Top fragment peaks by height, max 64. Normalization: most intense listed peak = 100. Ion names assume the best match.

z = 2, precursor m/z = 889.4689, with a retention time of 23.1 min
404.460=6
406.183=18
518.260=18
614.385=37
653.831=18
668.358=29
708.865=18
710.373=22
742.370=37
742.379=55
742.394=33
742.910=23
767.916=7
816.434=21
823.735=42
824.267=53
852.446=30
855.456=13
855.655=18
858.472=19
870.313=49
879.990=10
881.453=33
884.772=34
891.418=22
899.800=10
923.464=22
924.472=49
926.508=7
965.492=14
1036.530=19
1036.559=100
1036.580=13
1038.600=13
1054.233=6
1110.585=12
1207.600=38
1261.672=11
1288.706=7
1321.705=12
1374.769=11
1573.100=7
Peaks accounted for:
742.370: y6
855.456: y7
926.508: y8
1110.585: y10
1321.705: y12
668.358: b6
852.446: b8
923.464: b9
1036.559: b10
1261.672: b12
1374.769: b13
816.434: b15(2+)
1207.600: y11-NH3
742.910: b14-H2O(2+)
Best hit: SVRNPNPSALPQLQEQ, probability 0.90
Mods: none
Molecular formula: C75H124N24O26
Calculated mass: 1776.9119 Da
Explained intensity: 36%
Bond coverage: 8 of 15
Taxon: Mus musculus
Measured neutral mass: 1776.923 Da
Residues the ladder does not order: S1-N4, P5-N6, P7-S8, P11-Q12, Q14-E15

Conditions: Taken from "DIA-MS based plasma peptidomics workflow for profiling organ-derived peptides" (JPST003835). Species: Mus musculus. Conditions of this sample: material: liver; extract: endogenous peptide extract. Protease: none. Measurements were performed with timsTOF HT as the instrument.